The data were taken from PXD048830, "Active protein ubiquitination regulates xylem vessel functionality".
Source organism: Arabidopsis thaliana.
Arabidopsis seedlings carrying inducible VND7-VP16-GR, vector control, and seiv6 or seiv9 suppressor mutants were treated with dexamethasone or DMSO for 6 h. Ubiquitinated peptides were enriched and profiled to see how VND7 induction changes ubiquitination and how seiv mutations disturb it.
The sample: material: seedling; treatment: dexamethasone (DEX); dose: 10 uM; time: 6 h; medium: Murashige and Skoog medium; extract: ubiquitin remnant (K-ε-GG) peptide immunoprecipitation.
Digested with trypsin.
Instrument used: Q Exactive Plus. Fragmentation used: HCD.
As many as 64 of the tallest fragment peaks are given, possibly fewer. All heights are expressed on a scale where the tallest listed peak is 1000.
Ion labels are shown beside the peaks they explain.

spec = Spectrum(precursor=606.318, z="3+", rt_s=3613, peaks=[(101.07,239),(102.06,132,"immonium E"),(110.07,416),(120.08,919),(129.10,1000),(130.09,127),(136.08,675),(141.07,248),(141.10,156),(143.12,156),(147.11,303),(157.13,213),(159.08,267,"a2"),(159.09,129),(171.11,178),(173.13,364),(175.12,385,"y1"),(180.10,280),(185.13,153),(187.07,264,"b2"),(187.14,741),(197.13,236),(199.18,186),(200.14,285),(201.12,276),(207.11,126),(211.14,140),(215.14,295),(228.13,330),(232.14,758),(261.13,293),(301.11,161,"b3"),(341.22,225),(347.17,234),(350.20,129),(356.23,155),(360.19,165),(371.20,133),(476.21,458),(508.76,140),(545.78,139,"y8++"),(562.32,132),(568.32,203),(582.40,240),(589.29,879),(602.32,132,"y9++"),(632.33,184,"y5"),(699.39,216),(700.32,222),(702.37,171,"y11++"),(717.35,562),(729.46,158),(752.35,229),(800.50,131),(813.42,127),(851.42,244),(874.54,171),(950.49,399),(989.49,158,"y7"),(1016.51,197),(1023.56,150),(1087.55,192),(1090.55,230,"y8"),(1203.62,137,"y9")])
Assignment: GENLTVLTDK[+114.0429]TENLR
Reliability: strong
Alternative assignments: none
Elemental formula: C75H129N23O29 | Theoretical neutral mass: 1815.9327 Da | Explained intensity: 13% | Backbone bonds with an ion: 8 of 14 | Source protein: Vesicle-associated membrane protein 724 (VAMP724, O23429) | Location: 157-171 | Taxon: Arabidopsis thaliana | Residues the ladder does not order: G1-E2, T5-V6, D9-K10, T11-L14